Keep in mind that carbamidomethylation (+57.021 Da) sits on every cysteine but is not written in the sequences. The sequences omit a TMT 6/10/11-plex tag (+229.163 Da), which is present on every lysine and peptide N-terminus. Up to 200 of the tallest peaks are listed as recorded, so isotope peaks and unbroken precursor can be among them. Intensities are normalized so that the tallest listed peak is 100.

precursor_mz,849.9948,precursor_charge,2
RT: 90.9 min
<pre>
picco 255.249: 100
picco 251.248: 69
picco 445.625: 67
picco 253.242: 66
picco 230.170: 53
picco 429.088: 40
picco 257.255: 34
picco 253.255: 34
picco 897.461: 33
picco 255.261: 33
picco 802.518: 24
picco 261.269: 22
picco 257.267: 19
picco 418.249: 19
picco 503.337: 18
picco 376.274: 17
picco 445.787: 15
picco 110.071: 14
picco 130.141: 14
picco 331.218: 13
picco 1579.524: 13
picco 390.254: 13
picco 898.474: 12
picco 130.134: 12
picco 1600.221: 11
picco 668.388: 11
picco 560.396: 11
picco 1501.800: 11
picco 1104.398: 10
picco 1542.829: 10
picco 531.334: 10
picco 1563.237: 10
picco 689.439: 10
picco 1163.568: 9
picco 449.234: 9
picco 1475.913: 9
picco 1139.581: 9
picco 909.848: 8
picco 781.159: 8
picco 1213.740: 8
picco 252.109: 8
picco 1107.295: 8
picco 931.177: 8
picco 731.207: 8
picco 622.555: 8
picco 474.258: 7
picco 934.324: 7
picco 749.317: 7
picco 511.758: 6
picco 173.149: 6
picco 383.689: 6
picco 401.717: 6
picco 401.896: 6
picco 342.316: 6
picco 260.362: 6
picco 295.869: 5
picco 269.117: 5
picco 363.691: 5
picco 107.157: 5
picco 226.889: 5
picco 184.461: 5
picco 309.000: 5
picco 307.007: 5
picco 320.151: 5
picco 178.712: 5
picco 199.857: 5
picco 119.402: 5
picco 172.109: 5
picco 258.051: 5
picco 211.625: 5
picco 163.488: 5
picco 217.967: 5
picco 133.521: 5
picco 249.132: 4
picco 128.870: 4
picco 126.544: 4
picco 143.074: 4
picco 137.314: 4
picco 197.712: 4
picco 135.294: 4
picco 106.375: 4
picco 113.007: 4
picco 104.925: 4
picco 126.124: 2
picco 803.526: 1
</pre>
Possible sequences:
* TSIHNDIEALK, 99%
Modified residues: only the fixed ones
Chemical formula: C69[13C]8H129N17[15N]2O23
Error: +1.9 ppm
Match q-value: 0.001
Organism: Cyprinodon variegatus
Precursor neutral mass: 1697.975 Da
Stretches of unproven order: N5-D6, A9-L10
Annotation: 230.170 [tag ion]; 897.461 [b6]; 802.518 [y5]; 418.249 [b2]; 503.337 [a3]; 376.274 [y1]; 110.071 [imm(H)]; 130.141 [reporter ion]; 331.218 [b1]; 390.254 [a2]; 130.134 [reporter ion]; 668.388 [b4]; 560.396 [y3]; 531.334 [b3]; 689.439 [y4]; 449.234 [b6^2+]; 1139.581 [b8]; 126.124 [reporter ion]; 803.526 [y5 iso1]

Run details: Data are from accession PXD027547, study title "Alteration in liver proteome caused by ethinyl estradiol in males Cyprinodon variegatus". Sample from Cyprinodon variegatus. Sample conditions: run type: fraction series; material: liver; sex: male; TMT mix: 5 ethinyl estradiol 100 ng/L pools and 5 solvent control (DMSO) pools; time: 7 days exposure. Proteolysis was carried out with trypsin. Instrument for these spectra: LTQ Orbitrap Elite.